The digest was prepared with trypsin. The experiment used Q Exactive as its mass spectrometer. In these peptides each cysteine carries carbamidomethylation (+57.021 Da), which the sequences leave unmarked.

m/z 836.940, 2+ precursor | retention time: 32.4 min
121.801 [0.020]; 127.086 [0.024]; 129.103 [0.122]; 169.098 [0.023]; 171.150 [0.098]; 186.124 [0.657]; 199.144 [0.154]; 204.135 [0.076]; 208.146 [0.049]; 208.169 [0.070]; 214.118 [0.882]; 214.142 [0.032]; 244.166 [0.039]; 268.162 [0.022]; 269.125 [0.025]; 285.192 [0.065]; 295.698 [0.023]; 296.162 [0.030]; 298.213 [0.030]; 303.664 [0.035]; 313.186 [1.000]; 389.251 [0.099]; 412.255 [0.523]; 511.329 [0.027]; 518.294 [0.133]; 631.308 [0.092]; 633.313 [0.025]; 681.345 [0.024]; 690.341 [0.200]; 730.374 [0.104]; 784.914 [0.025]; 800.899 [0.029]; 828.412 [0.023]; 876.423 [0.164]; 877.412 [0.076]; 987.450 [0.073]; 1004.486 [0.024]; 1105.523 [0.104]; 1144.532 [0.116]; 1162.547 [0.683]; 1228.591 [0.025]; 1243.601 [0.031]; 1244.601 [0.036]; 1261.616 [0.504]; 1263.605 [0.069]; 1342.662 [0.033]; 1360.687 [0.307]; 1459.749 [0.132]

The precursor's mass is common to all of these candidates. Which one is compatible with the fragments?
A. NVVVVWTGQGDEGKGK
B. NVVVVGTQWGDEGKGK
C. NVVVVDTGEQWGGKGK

Option B, NVVVVGTQWGDEGKGK.

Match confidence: 0.99
Ions assigned: y1-H2O+ 129.103, VV-CO internal 171.150, a2+ 186.124, VV internal 199.144, y2+ 204.135, b2+ 214.118, a3+ 285.192, b3-NH3+ 296.162, VVV internal 298.213, b3+ 313.186, y4+ 389.251, b4+ 412.255, b5+ 511.329, y5+ 518.294, y12++ 631.308, y6+ 633.313, y7+ 690.341, y14++ 730.374, precursor-NH3++ 828.412, y8+ 876.423, y9-NH3+ 987.450, y9+ 1004.486, y10+ 1105.523, y11-H2O+ 1144.532, y11+ 1162.547, y12-H2O+ 1243.601, y12-NH3+ 1244.601, y12+ 1261.616, y13-H2O+ 1342.662, y13+ 1360.687, y14+ 1459.749